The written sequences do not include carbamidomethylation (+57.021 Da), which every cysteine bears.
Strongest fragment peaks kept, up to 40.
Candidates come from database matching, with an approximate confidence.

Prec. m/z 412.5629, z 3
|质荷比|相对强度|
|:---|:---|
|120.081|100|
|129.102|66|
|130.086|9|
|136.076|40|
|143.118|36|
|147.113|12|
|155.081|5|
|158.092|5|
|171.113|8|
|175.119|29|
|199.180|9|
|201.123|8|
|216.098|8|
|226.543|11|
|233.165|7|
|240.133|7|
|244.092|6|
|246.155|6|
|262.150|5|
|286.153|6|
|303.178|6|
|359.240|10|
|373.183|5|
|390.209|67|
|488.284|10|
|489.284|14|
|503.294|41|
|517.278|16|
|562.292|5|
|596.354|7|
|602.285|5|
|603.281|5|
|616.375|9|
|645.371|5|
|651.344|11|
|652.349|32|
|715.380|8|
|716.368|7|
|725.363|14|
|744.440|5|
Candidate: QKFSELLSQR
ID confidence: high, 99%
Molecular formula: C54H90N16O17
Calculated monoisotopic mass: 1234.6670 Da
Explained intensity: 47%
Cleavages seen: 5 of 9
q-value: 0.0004
Measured neutral mass: 1234.667 Da
Order not fixed by the main ion series: Q1-E5
Peak identities:
y1: 175.119
y2: 303.178
y3: 390.209
y4: 503.294
y5: 616.375
y1-NH3: 158.092
y2-NH3: 286.153
y3-NH3: 373.183
b2-NH3: 240.133
b2-H2O^2: 120.081
b5-NH3: 603.281
b6-H2O: 715.380
b6-NH3: 716.368
internal-LS: 201.123
internal-SQ: 216.098

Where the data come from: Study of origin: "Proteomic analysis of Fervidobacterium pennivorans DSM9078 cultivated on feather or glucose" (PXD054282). The sample derives from Fervidobacterium pennivorans DSM 9078. The digest was prepared with trypsin. Which instrument? Orbitrap Exploris 480.